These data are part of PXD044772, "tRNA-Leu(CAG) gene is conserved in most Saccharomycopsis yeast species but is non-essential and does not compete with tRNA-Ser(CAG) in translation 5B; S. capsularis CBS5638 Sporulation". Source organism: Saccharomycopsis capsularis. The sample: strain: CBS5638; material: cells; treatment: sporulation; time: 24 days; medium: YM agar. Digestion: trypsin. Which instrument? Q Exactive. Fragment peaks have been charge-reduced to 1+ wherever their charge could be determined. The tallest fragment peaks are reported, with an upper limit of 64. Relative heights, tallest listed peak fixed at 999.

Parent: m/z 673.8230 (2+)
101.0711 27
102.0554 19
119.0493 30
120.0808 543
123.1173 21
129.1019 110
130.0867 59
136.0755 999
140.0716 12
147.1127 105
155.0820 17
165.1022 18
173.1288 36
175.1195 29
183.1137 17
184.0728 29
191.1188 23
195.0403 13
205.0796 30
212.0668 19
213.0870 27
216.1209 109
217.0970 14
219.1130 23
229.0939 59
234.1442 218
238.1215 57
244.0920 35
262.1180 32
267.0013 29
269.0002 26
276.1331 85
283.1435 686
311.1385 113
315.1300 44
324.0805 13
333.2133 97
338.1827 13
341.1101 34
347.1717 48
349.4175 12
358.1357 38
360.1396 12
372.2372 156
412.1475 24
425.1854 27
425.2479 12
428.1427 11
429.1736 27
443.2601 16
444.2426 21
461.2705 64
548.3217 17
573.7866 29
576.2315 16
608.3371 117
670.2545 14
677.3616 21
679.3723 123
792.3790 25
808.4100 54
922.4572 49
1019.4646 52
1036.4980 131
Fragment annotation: {"immonium Q": 101.0711, "immonium E": 102.0554, "immonium F": 120.0808, "y1-H2O": 129.1019, "y1-NH3": 130.0867, "immonium Y": 136.0755, "y1": 147.1127, "int. AF-CO": 191.1188, "int. AF": 219.1130, "int. NN": 229.0939, "y2": 234.1442, "int. NE": 244.0920, "int. FN": 262.1180, "int. FQ": 276.1331, "a2": 283.1435, "b2": 311.1385, "int. NEA": 315.1300, "y3": 333.2133, "int. AFQ": 347.1717, "int. NNE": 358.1357, "b3": 425.1854, "int. NNEA": 429.1736, "y4-H2O": 443.2601, "y4-NH3": 444.2426, "y4": 461.2705, "y5": 608.3371, "y6": 679.3723, "y7": 808.4100, "y8": 922.4572, "y9-NH3": 1019.4646, "y9": 1036.4980}
Best hit: YFNNEAFQVSK (prob. 99%)
Modifications: none
Formula: C62H87N15O19
Explained intensity: 81%
Bond coverage: 9 of 10
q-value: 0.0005
Observed mass: 1345.631 Da
Residues the ladder does not order: Y1-F2